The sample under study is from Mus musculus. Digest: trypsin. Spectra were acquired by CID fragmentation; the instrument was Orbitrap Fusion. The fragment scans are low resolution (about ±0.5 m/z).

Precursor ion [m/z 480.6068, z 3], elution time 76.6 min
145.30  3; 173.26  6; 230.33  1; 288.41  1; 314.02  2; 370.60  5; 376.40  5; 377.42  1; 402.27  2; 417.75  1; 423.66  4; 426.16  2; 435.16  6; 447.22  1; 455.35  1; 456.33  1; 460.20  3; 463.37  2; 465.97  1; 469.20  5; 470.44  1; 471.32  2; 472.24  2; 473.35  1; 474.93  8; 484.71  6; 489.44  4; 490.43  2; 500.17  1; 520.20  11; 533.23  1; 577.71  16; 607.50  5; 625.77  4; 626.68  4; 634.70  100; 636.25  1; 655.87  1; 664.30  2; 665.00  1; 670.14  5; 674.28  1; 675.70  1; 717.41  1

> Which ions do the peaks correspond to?
376.40  y1
489.44  y2
314.02  y3^2+
370.60  y4^2+
435.16  y5^2+
484.71  y6^2+
520.20  y7^2+
577.71  y8^2+
634.70  y9^2+
670.14  y10^2+
173.26  b2
402.27  b4
145.30  a2
474.93  parent-H2O^3+
377.42  y1 M+1

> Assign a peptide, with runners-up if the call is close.
TANDAVELHIK[TMT6plex], near certain, 99%

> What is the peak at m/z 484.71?
m/z: 484.71 | Ion: y6^2+ | Description: the last 6 residues (VELHIK), charge 2+

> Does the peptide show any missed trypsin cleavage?
No site was missed.

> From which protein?
Prostaglandin F2 receptor negative regulator (Ptgfrn, Q9WV91), residues 97 to 107.

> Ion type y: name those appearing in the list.
y1, y2, y3, y4, y5, y6, y7, y8, y9 and y10.